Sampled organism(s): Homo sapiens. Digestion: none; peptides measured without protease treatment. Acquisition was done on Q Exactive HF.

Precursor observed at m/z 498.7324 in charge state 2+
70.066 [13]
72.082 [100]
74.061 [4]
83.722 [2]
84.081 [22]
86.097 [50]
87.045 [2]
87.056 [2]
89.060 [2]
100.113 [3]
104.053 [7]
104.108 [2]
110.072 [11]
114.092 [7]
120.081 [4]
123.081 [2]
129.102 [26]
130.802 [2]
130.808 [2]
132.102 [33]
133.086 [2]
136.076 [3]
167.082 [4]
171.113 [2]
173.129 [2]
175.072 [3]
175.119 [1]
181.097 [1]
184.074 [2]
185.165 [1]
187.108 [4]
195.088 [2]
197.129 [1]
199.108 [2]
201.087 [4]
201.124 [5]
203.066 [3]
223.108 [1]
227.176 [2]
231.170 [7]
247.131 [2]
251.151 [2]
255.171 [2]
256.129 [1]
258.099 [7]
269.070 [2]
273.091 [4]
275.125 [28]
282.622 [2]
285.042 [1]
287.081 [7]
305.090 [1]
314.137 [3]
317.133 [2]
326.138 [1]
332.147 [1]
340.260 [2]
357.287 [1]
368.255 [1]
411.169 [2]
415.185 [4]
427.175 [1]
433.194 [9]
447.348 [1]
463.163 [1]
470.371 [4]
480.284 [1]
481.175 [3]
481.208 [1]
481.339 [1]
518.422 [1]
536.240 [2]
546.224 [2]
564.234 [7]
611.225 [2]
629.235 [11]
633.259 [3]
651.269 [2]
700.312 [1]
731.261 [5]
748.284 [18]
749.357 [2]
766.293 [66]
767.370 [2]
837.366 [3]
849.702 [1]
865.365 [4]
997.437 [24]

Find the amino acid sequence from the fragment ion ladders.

The precursor ion (m/z 498.7324, charge 2+) has a neutral mass of 995.450 Da.

Reading the b ions from the N-terminus, with a proton (1.007) as the start:
b2 275.125: +274.118 = possibly H + H
b3 332.147: +57.022 = G
b4 433.194: +101.047 = T
b5 564.234: +131.040 = M
b6 651.269: +87.035 = S
b7 766.293: +115.024 = D
b8 865.365: +99.072 = V
From the last b ion to the whole peptide (MH+, less water): 113.08 = L/I

The steps fix {274.118}GTMSDVL, where a mass stands for residues that they leave open. L is written for L/I.

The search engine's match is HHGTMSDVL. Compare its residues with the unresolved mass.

274.118 Da is HH, whose residues add up to 274.118.
Its calculated mass is 995.449 Da, and the precursor gives 995.450.

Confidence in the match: confident, 99%
Assignments: 72.082 (imm(V)), 766.293 (b7), 86.097 (imm(L/I)), 132.102 (y1), 275.125 (b2), 748.284 (b7-H2O), 110.072 (imm(H)), 433.194 (b4), 114.092 (y1-H2O), 231.170 (y2), 104.053 (imm(M)), 564.234 (b5), 865.365 (b8), 74.061 (imm(T)), 415.185 (b4-H2O), 175.072 (internal SD-CO), 837.366 (a8), 203.066 (internal SD), 633.259 (b6-H2O), 314.137 (b3-H2O), 536.240 (a5), 651.269 (b6), 282.622 (b5++), 247.131 (a2), 195.088 (internal HG), 317.133 (b6-H2O++), 546.224 (b5-H2O), 427.175 (internal HGTM), 326.138 (b6++), 332.147 (b3)